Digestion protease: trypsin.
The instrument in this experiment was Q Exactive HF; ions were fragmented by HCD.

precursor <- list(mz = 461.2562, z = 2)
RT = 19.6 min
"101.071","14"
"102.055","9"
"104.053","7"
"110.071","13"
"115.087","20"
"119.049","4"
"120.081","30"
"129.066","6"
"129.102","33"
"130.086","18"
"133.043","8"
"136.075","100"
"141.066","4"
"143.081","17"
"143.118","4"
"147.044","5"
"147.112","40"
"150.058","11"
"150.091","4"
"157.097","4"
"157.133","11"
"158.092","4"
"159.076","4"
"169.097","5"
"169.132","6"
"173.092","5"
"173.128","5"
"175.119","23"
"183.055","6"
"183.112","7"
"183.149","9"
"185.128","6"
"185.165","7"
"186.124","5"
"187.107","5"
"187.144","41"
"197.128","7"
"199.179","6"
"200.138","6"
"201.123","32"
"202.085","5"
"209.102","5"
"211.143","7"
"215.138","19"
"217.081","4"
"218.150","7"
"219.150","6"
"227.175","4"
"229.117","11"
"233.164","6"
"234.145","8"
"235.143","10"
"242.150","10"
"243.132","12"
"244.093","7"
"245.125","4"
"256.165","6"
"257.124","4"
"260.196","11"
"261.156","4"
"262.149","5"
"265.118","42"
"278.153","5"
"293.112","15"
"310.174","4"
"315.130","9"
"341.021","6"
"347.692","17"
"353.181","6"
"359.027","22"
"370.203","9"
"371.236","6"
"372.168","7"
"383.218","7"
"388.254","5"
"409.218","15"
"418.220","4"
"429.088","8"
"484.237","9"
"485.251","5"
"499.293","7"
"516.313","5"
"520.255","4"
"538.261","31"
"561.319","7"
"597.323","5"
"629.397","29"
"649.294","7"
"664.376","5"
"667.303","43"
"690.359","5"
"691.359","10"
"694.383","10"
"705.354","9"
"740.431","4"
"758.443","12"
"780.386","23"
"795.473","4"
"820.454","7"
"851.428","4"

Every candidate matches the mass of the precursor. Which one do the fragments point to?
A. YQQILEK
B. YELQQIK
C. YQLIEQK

Option B, YELQQIK.

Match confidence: high
Competing matches: YEIQQLK [very low]
Fragment ions for the first candidate: 136.08 (imm. Y); 265.12 (a2); 147.11 (y1); 129.10 (y1-H2O); 629.40 (y5); 130.09 (y1-NH3); 293.11 (b2); 101.07 (imm. Q); 758.44 (y6); 260.20 (y2); 102.06 (imm. E); 388.25 (y3); 516.31 (y4); 740.43 (y6-H2O)